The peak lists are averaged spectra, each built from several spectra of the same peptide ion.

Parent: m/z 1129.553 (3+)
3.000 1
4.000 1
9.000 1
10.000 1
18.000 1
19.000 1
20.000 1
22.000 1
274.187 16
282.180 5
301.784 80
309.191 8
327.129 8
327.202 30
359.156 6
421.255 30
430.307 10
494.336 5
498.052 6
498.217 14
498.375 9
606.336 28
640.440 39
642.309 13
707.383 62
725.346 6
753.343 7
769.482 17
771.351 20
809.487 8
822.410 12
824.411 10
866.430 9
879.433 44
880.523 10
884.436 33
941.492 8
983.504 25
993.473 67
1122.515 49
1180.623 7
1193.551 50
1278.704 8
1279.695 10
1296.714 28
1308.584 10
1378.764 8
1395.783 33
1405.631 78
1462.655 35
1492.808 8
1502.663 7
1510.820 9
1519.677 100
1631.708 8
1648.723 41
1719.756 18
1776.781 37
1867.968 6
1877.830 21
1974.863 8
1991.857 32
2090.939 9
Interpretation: QVVKPGTVATDTVVNTGAEGGPDAENGDTGQFVR
How sure: 0.99
Modified residues: none; Elemental formula: C142H228N42O54; Calculated monoisotopic mass: 3385.6386 Da; Explained intensity: 72%; Stretches of unproven order: Q1-V3, K4-V8, T10-V13, G30-Q31, V33-R34
Peak annotations:
1519.68  y15
1405.63  y13
993.47  y9
707.38  y6
1193.55  y11
1122.52  y10
879.43  y8
1648.72  y16
1776.78  y18
1462.66  y14
1395.78  b14
1991.86  y20
421.26  y3
327.20  b3
1296.71  b13
606.34  y5
1877.83  y19
1719.76  y17
274.19  y2
822.41  y7
880.52  b9
1308.58  y12
1279.70  b13-NH3
2090.94  y21
327.13  int. GGPD
309.19  b3-H2O
809.49  b8
1278.70  b13-H2O
1492.81  b15-NH3
1378.76  b14-NH3
1180.62  b12-NH3
359.16  int. TGAE
1867.97  b19

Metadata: Sampled organism(s): Escherichia coli. Fragmentation | HCD.